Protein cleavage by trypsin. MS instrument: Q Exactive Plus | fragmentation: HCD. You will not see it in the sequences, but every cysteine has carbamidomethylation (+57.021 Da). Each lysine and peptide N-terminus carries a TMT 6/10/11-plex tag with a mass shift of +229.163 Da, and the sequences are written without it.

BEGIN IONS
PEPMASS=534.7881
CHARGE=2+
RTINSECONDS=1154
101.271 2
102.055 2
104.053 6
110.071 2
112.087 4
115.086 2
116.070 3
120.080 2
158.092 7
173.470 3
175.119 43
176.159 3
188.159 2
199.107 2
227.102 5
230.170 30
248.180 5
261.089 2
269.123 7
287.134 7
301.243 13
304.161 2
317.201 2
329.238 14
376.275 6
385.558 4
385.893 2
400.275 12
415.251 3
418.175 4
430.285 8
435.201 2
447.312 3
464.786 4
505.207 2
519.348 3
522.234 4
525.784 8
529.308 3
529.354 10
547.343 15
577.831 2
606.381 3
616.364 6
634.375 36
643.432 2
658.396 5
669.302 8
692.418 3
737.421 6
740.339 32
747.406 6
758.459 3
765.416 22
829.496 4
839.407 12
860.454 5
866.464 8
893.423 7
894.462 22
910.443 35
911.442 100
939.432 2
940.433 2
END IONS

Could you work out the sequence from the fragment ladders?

The precursor has m/z 534.7881 and charge 2+, which gives a neutral mass of 1067.562 Da.

The y series is read from the C-terminus and starts from water plus a proton (19.018):
y1 175.119: +156.101 = R
y2 304.161: +129.042 = E
y3 435.201: +131.040 = M
y4 522.234: +87.033 = S
y5 669.302: +147.068 = F
y6 740.339: +71.037 = A
Between the last y ion and the whole peptide (MH+): 328.23 = V with the terminal +229.16

Reading the b ions from the N-terminus, with a proton (1.007) as the start:
b1 329.238: +328.231 = V with the terminal +229.16
b2 400.275: +71.037 = A
b3 547.343: +147.068 = F
b4 634.375: +87.032 = S
b5 765.416: +131.041 = M
b6 894.462: +129.046 = E
Gap from the last b ion to MH+ - H2O: 156.10 = R

The matching peptide is VAFSMER; 1067.564 Da is its calculated mass.

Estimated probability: 99%
Annotated peaks:
y1+ +R	175.119
y2+ +E	304.161
y3+ +M	435.201
y4+ +S	522.234
y5+ +F	669.302
y6+ +A	740.339
b1+ +V	329.238
b2+ +A	400.275
b3+ +F	547.343
b4+ +S	634.375
b5+ +M	765.416
b6+ +E	894.462
y1-NH3+	158.092
y2-NH3+	287.134
y3-NH3+	418.175
y4-NH3+	505.207
b4-H2O+	616.364
b5-H2O+	747.406
a1+	301.243
a3+	519.348
a4+	606.381
a5+	737.421
a6+	866.464
p-H2O++	525.784
int ME	261.089
imm E	102.055
imm M	104.053
imm R-NH3	112.087
imm F	120.080
cleaved tag	230.170